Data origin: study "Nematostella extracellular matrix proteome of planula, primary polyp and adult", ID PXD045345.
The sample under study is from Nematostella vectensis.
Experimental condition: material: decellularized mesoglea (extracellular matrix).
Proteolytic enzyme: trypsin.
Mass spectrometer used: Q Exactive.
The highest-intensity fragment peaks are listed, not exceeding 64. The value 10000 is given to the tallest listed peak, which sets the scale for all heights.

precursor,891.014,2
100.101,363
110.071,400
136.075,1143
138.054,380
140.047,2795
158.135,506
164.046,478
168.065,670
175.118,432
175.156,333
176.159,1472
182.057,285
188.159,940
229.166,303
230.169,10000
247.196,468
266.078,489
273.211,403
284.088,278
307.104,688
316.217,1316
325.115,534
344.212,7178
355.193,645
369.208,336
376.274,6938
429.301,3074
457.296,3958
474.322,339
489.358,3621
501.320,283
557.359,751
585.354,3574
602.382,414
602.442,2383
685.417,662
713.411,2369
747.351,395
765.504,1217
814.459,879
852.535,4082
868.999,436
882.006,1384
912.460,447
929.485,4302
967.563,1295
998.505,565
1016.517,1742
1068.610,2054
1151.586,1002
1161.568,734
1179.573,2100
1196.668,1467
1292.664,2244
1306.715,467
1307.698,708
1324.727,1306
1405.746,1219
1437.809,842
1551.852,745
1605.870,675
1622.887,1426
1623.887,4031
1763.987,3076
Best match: (+229.16)-NIQQTDSYLLK(+229.16) [almost certain, 99%]
PTMs: a TMT 6/10/11-plex tag on the N-terminus and a TMT 6/10/11-plex tag on K11
Formula: C74[13C]8H135N17[15N]2O24
Calculated monoisotopic mass: 1780.0136 Da
Intensity explained: 75%
Bonds covered: 10 of 10
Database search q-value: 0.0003
Source protein: Sodium/potassium-transporting ATPase subunit beta (NEMVEDRAFT_v1g237547, A7SVE8)
Position in protein: 269-279
Taxon: Nematostella vectensis
Precursor neutral mass: 1780.013 Da
Marked peaks:
136.075 → imm. Y
230.169 → cleaved tag
316.217 → a1
344.212 → b1
376.274 → y1
429.301 → a2
457.296 → b2
489.358 → y2
557.359 → a3
585.354 → b3
602.442 → y3
685.417 → a4
713.411 → b4
765.504 → y4
814.459 → b5
852.535 → y5
882.006 → p-H2O(2+)
912.460 → b6-NH3
929.485 → b6
967.563 → y6
998.505 → b7-H2O
1016.517 → b7
1068.610 → y7
1151.586 → a8
1161.568 → b8-H2O
1179.573 → b8
1196.668 → y8
1292.664 → b9
1306.715 → y9-H2O
1307.698 → y9-NH3
1324.727 → y9
1405.746 → b10
1437.809 → y10